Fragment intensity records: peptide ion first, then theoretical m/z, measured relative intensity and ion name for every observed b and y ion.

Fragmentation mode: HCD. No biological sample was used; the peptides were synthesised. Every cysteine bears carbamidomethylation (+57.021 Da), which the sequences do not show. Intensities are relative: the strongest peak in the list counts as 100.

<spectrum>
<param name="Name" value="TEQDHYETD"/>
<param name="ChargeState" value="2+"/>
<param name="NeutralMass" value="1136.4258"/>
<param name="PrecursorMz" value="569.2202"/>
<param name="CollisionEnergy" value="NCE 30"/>
<mz_values>134.045 231.098 235.092 359.156 387.656 452.178 502.701 527.198 611.242 664.257 774.305 779.284 903.348 907.343 1004.396 1036.385</mz_values>
<intensity_values>49 87 100 5 6 23 12 11 22 12 45 13 89 45 11 10</intensity_values>
<assignment>"y1" "b2" "y2" "b3" "b6++" "b7++" "b8++" "y4" "b5" "y5" "b6" "y6" "b7" "y7" "b8" "y8"</assignment>
</spectrum>

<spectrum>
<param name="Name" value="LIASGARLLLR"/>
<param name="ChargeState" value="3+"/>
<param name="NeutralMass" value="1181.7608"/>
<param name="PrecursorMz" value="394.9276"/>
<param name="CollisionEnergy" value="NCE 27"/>
<mz_values>175.119 227.175 443.285 478.804 535.346 782.488</mz_values>
<intensity_values>3 4 7 100 21 2</intensity_values>
<assignment>"y1" "b2" "y8++" "y9++" "y10++" "b8"</assignment>
</spectrum>

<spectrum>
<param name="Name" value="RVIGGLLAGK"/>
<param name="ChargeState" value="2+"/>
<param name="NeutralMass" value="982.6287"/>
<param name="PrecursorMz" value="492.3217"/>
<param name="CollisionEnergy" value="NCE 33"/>
<mz_values>147.113 204.134 242.156 256.177 275.171 298.698 355.240 369.261 388.255 390.758 426.282 483.304 501.340 596.388 615.382 709.472 728.466 780.509 827.535 837.531</mz_values>
<intensity_values>39 98 2 2 62 3 6 3 11 2 1 27 1 100 4 76 4 54 3 33</intensity_values>
<assignment>"y1" "y2" "b5++" "b2" "y3" "b6++" "b7++" "b3" "y4" "b8++" "b4" "b5" "y5" "b6" "y7" "b7" "y8" "b8" "y9" "b9"</assignment>
</spectrum>

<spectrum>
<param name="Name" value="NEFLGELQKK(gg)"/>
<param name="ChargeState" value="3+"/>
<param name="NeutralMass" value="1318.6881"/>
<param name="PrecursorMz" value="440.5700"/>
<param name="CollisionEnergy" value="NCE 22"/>
<mz_values>244.093 259.158 261.156 315.700 380.222 389.251 391.161 408.732 465.274 504.245 517.309 538.809 561.267 603.330 630.393 690.309 759.436 803.393 816.457 929.541</mz_values>
<intensity_values>57 5 21 22 13 26 31 77 87 10 43 100 8 54 31 24 12 2 64 5</intensity_values>
<assignment>"b2" "y3++" "y1" "y4++" "y5++" "y2" "b3" "y6++" "y7++" "b4" "y3" "y8++" "b5" "y9++" "y4" "b6" "y5" "b7" "y6" "y7"</assignment>
</spectrum>

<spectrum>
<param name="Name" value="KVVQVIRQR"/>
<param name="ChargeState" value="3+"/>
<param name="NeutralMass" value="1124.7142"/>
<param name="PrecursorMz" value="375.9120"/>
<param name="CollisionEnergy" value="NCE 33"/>
<mz_values>175.119 286.685 303.178 336.219 400.248 449.783 459.279 499.317 572.363 671.431 799.490 898.558</mz_values>
<intensity_values>29 2 5 5 18 83 2 100 3 5 5 1</intensity_values>
<assignment>"y1" "y4++" "y2" "y5++" "y6++" "y7++" "y3" "y8++" "y4" "y5" "y6" "y7"</assignment>
</spectrum>

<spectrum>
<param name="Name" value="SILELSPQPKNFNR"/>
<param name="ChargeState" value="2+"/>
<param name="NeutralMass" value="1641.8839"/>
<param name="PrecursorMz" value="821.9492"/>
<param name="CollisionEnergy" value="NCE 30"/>
<mz_values>175.119 201.123 289.162 314.207 436.230 443.250 500.770 544.286 550.273 556.334 600.828 643.366 665.349 678.368 721.891 775.421 778.433 868.477 903.480 1000.532 1087.564 1200.648 1329.691 1442.775</mz_values>
<intensity_values>5 34 2 26 5 39 20 21 7 7 12 7 12 2 30 43 2 1 4 100 56 23 14 7</intensity_values>
<assignment>"y1" "b2" "y2" "b3" "y3" "b4" "y8++" "y9++" "y4" "b5" "y10++" "b6" "y11++" "y5" "y12++" "y6" "y13++" "b8" "y7" "y8" "y9" "y10" "y11" "y12"</assignment>
</spectrum>

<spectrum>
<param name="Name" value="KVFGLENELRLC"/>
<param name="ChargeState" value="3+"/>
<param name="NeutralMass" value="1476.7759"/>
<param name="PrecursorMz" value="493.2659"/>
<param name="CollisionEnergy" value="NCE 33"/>
<mz_values>179.048 228.171 281.163 292.133 375.239 402.705 432.261 448.234 459.240 545.345 561.318 593.833 650.375 674.387 690.360 788.430 804.403 933.446</mz_values>
<intensity_values>46 9 2 21 10 2 35 76 2 54 100 7 1 18 31 12 35 4</intensity_values>
<assignment>"y1" "b2" "y4++" "y2" "b3" "y6++" "b4" "y3" "b8++" "b5" "y4" "b10++" "b11++" "b6" "y5" "b7" "y6" "y7"</assignment>
</spectrum>

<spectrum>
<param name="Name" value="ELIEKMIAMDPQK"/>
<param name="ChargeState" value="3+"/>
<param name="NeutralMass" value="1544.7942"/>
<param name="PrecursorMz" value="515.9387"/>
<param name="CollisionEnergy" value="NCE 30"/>
<mz_values>147.113 243.134 244.129 275.171 309.649 345.168 356.218 372.224 487.251 531.278 587.796 595.799 618.292 652.341 689.329 708.883 744.396 802.413 933.453 1061.548</mz_values>
<intensity_values>9 19 2 5 2 2 2 100 27 12 1 7 38 15 70 2 5 19 19 2</intensity_values>
<assignment>"y1" "b2" "y4++" "y2" "y5++" "y6++" "b3" "y3" "y4" "y9++" "b10++" "y10++" "y5" "y11++" "y6" "y12++" "b6" "y7" "y8" "y9"</assignment>
</spectrum>

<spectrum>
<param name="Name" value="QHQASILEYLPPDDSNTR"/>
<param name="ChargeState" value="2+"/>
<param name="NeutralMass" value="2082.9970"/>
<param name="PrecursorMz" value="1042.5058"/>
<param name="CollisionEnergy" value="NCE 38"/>
<mz_values>175.119 266.125 276.167 394.183 477.242 552.253 592.269 707.295 804.348 901.401 1014.485 1177.548 1306.591 1419.675</mz_values>
<intensity_values>10 32 3 21 63 4 48 9 13 100 23 16 14 15</intensity_values>
<assignment>"y1" "b2" "y2" "b3" "y4" "b5" "y5" "y6" "y7" "y8" "y9" "y10" "y11" "y12"</assignment>
</spectrum>

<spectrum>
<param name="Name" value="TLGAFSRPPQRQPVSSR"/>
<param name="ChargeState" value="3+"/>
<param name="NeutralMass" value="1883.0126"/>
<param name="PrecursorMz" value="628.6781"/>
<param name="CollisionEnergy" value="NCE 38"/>
<mz_values>175.119 215.139 262.151 272.160 343.198 349.183 479.265 528.285 545.304 576.318 606.336 673.363 733.399 771.418 811.942 835.448</mz_values>
<intensity_values>86 54 4 43 7 11 11 7 46 100 18 32 18 11 11 46</intensity_values>
<assignment>"y1" "b2" "y2" "b3" "b4" "y3" "y8++" "b10++" "y5" "y10++" "b11++" "y6" "b7" "y13++" "b15++" "y15++"</assignment>
</spectrum>